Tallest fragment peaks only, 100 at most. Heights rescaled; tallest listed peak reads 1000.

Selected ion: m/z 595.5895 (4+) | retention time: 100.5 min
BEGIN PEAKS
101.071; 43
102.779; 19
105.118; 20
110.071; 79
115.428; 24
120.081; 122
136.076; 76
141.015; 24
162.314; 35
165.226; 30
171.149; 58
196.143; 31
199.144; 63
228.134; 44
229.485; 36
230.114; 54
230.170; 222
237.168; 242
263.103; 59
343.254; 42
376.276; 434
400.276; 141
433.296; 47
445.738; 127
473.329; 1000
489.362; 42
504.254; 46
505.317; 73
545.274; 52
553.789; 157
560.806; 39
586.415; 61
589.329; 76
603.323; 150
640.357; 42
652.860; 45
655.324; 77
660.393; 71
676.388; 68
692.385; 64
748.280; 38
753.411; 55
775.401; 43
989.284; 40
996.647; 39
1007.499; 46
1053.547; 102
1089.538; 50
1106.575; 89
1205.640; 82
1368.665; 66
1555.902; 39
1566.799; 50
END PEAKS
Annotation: Imm-Q at 101.071, Imm-F at 120.081, a2 at 171.149, b2 at 199.144, VQ internal at 228.134, cleaved tag at 230.170, y2++ at 237.168, FD internal at 263.103, y1 at 376.276, y2 at 473.329, b10-NH3++ at 545.274, b10++ at 553.789, y3 at 586.415, b11++ at 603.323, b12++ at 652.860, PRPQNV internal at 692.385, b10-NH3 at 1089.538, b10 at 1106.575, b11 at 1205.640, b14 at 1566.799
Likeliest peptide: VVNNSPRPQNVVFDVQIPK(+229.16)
Match confidence: strong, 90%
Mods: a TMT 6/10/11-plex tag on K19 | Elemental formula: C104[13C]4H176N29[15N]O30 | Monoisotopic mass: 2378.3273 Da | Error: +0.7 ppm | Matched intensity: 63% | Bonds covered: 8 of 18 | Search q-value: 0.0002 | Protein: Inter-alpha-trypsin inhibitor heavy chain 2 (ITIH2, A0ABI7Y5K4) | Position in protein: 94-112 | Precursor neutral mass: 2378.329 Da

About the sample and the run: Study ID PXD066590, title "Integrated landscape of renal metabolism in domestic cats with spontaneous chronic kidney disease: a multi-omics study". Organism: Felis catus. Recorded for this sample: material: kidney medulla. Proteolytic enzyme: trypsin. Instrument used: Orbitrap Fusion Lumos.